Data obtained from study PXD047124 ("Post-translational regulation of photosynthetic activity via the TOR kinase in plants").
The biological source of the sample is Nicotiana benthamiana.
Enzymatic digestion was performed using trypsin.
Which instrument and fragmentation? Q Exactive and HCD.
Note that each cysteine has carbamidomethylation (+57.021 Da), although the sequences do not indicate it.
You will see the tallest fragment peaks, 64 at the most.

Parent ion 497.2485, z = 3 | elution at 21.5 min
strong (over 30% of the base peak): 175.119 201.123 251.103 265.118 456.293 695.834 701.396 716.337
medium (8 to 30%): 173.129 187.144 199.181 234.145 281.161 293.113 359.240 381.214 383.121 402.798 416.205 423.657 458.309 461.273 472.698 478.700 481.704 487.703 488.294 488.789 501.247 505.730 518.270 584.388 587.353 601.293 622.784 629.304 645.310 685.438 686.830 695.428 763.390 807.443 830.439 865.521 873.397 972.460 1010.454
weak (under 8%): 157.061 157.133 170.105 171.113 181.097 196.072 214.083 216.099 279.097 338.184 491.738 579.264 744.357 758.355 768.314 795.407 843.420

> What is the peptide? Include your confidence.
VTERDLEEHFSK (99%)

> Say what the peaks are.
234.15 y2 | 381.21 y3 | 518.27 y4 | 645.31 y10++ | 695.83 y11++ | 201.12 b2 | 601.29 b5 | 843.42 b7 | 972.46 b8 | 501.25 y4-NH3 | 629.30 y5-H2O | 686.83 y11-H2O++ | 173.13 a2

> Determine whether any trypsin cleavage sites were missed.
1 missed: after R4.

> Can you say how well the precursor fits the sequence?
Using the theoretical m/z of 497.2476, one obtains an error of +1.9 ppm.

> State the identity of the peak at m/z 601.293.
m/z 601.293: b5, the first 5 residues (VTERD), charge 1+.